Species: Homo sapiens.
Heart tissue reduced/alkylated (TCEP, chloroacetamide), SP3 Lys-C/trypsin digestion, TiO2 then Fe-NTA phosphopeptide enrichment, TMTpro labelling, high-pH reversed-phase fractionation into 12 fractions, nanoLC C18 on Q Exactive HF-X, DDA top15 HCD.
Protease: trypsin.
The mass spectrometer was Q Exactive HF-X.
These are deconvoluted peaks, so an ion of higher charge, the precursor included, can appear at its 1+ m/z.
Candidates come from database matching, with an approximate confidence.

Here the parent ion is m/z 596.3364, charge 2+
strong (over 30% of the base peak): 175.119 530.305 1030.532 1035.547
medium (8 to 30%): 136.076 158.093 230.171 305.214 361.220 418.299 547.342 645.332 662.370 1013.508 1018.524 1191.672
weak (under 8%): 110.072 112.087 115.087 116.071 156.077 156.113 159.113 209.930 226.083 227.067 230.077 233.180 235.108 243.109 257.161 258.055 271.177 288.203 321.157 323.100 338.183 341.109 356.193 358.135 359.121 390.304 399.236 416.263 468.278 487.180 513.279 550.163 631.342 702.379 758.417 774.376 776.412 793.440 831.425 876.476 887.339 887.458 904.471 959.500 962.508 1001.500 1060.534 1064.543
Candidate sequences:
  [TMTpro]-IEDNQIR	0.99
Modified residues: a TMTpro tag on the N-terminus; Chemical formula: C44[13C]7H87N13[15N]2O17; Theoretical neutral mass: 1190.6580 Da; Error: +0.2 ppm; Explained intensity: 44%; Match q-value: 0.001
Matched peaks: 112.087 -> immonium R-NH3, 158.093 -> y1-NH3, 175.119 -> y1, 271.177 -> y2-NH3, 288.203 -> y2, 305.214 -> tag ion, 341.109 -> internal EDN-H2O, 356.193 -> internal NQI, 358.135 -> internal DNQ, 359.121 -> internal EDN, 390.304 -> a1, 399.236 -> y3-NH3, 416.263 -> y3, 418.299 -> b1, 487.180 -> internal EDNQ, 513.279 -> y4-NH3, 530.305 -> y4, 547.342 -> b2, 645.332 -> y5, 662.370 -> b3, 774.376 -> y6, 776.412 -> b4, 876.476 -> a5, 904.471 -> b5, 1191.672 -> parent